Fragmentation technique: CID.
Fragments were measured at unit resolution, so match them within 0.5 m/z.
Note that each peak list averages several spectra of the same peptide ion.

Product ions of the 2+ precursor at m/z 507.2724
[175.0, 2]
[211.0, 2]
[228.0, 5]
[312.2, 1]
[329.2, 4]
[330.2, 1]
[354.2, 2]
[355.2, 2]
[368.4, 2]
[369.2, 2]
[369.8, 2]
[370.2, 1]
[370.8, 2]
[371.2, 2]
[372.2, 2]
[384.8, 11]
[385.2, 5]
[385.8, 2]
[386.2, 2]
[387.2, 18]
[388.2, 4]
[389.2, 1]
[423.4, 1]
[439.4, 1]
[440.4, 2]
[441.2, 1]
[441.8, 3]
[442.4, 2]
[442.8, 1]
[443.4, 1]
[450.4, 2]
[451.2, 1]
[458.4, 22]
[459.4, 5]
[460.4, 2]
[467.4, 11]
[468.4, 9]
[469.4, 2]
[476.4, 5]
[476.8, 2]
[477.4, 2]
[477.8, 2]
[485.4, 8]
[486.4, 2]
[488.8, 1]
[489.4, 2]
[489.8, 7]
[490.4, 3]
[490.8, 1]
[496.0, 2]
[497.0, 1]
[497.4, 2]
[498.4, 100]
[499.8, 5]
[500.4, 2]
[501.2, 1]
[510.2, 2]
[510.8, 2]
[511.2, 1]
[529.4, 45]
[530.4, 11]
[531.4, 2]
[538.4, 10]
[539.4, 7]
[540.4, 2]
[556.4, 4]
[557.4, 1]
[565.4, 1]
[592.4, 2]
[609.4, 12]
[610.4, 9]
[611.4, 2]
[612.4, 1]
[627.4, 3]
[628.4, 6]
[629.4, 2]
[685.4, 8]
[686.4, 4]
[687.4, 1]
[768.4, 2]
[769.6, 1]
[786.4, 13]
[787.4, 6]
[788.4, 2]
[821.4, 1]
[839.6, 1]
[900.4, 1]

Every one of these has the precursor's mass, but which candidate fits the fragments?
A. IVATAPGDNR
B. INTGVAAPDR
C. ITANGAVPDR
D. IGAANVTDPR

Candidate B: INTGVAAPDR.

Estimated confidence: secure, 99%
Peak assignments: {"387.2": "y3", "458.4": "y4", "529.4": "y5", "628.4": "y6", "685.4": "y7", "786.4": "y8", "228.0": "b2", "329.2": "b3", "485.4": "b5", "556.4": "b6", "627.4": "b7", "768.4": "y8-H2O", "384.8": "y8-H2O++", "467.4": "b5-H2O", "538.4": "b6-H2O", "609.4": "b7-H2O", "498.4": "precursor-H2O++", "388.2": "y3 M+1", "459.4": "y4 M+1", "486.4": "b5 M+1", "530.4": "y5 M+1", "557.4": "b6 M+1", "629.4": "y6 M+1", "686.4": "y7 M+1", "769.6": "y8-H2O M+1", "787.4": "y8 M+1"}